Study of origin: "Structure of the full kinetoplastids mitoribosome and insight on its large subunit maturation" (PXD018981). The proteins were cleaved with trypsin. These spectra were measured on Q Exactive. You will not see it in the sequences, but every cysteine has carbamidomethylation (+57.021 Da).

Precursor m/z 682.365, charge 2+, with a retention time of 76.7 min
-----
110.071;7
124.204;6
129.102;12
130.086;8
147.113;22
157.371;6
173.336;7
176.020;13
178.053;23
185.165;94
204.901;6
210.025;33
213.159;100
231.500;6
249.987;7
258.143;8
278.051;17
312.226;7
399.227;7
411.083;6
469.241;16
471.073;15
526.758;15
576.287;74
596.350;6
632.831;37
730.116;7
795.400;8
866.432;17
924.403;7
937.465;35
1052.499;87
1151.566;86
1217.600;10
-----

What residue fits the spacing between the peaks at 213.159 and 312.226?
The residue matching the gap of 99.067 is valine (V), residue mass 99.068.

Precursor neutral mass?
1362.715 Da, where the mass equals 2 times (m/z − 1.00728).

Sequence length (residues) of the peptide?
It contains 12 residues.

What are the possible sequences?
VLVDAAERFSEK (confident)

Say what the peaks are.
y1-H2O: 129.102
y1-NH3: 130.086
y1: 147.113
a2: 185.165
b2: 213.159
y2-H2O: 258.143
b3: 312.226
y8 2+: 469.241
y9 2+: 526.758
y10 2+: 576.287
y11 2+: 632.831
y6: 795.400
y7: 866.432
y8: 937.465
y9: 1052.499
y10: 1151.566
b11: 1217.600